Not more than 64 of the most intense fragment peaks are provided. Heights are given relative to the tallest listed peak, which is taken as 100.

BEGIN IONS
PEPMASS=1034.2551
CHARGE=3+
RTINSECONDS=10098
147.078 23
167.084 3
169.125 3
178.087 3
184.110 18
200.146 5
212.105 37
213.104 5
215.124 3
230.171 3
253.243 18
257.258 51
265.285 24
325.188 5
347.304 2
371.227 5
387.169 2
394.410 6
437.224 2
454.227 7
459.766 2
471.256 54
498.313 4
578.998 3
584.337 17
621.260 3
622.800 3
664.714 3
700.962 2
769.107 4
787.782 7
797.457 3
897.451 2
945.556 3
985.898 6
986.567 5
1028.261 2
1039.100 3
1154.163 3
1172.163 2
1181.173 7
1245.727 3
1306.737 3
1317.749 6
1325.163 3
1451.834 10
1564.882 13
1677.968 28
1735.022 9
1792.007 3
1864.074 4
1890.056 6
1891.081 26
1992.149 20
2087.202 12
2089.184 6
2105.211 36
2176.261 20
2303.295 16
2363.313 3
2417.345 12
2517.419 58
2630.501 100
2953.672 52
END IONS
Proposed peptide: [+304.2071]-NDEELNK[+304.2071]LLGGVTIAQGGVLPNIQ [99%]
Modified residues: a TMTpro tag on the N-terminus and a TMTpro tag on K7
Chemical formula: C124[13C]14H232N32[15N]4O43
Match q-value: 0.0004
Observed mass: 3099.743 Da
Residues whose order the peaks leave open: N1-L8, G18-V19, P21-I23
What each peak is: y(1) (147.078), PN-CO internal (184.110), PN internal (212.105), LPN internal (325.188), GVTI internal (371.227), y(4)-NH3 (454.227), y(4) (471.256), y(5) (584.337), y(8) (797.457), prec-H2O³⁺ (1028.261), b(17)-H2O²⁺ (1172.163), b(17)²⁺ (1181.173), b(20)-H2O²⁺ (1306.737), b(8) (1564.882), b(9) (1677.968), b(11) (1792.007), b(12) (1891.081), b(13) (1992.149), b(14)-H2O (2087.202), b(14) (2105.211), b(15) (2176.261), b(19) (2517.419), b(20) (2630.501)

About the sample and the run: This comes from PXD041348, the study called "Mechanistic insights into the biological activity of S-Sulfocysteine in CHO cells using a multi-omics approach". Organism: Cricetulus griseus. Sample details: run type: fraction series; strain: CHO-K1 GS; material: cells; extract: tryptic peptides, high pH reversed-phase fraction; fraction: fraction 3. The proteins were cleaved with trypsin. Spectra from timsTOF Pro.